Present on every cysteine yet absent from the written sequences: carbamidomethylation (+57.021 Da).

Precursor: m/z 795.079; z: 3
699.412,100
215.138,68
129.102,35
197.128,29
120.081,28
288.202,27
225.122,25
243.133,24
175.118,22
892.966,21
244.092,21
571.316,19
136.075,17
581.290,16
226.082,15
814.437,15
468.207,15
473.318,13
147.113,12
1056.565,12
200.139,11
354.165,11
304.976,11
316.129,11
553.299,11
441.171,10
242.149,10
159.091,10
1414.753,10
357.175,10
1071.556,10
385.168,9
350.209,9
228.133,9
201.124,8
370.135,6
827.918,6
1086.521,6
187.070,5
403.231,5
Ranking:
1. ELENIIQETEKELDPEGLRK	90%
Mods: none
Chemical formula: C102H171N27O38
Protein match: Protein OS-9 (Os9, Q8K2C7)
Protein positions: 468-487
Protein's organism: Mus musculus
Peak identities:
129.102 y1-H2O
147.113 y1
187.070 internal EG
200.139 y3-NH3++
215.138 a2
225.122 b2-H2O
226.082 internal EN-H2O
228.133 internal NI
242.149 internal IQ
243.133 b2
244.092 internal EN
350.209 y6++
354.165 b3-H2O
357.175 internal LEN
468.207 b4-H2O
473.318 y4
581.290 b5-H2O
699.412 y6
814.437 y7
827.918 y14-NH3++
892.966 y15++
1056.565 y9
1414.753 y12

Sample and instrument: Source organism: Mus musculus. Conditions of this sample: material: male germ cells; fraction: fraction 1. Protease: trypsin. The instrument was Q Exactive HF, and the fragmentation method was HCD.